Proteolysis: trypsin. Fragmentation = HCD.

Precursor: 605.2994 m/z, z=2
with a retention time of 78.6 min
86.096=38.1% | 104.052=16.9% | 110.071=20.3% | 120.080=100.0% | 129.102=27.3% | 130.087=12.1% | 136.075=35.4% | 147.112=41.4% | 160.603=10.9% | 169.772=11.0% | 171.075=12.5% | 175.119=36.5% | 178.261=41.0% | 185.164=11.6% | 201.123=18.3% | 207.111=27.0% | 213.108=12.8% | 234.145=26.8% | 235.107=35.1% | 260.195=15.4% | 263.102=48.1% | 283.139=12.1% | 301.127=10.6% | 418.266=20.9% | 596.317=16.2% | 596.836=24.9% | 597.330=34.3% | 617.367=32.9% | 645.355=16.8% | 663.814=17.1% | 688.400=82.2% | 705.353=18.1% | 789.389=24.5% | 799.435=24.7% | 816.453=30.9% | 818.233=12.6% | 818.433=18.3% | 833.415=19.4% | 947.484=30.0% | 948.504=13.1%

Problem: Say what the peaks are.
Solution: imm(L/I) (86.096) | imm(M) (104.052) | imm(F) (120.080) | y1-H2O (129.102) | y1-NH3 (130.087) | y1 (147.112) | a2 (235.107) | y2 (260.195) | b2 (263.102) | y4 (418.266) | y6 (617.367) | y7 (688.400) | y8-NH3 (799.435) | y8 (816.453) | y9 (947.484)

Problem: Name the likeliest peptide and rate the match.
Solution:
1. FDMQAAQSALK (near certain)

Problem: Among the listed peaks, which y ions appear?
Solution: y1, y2, y4, y6, y7, y8 and y9.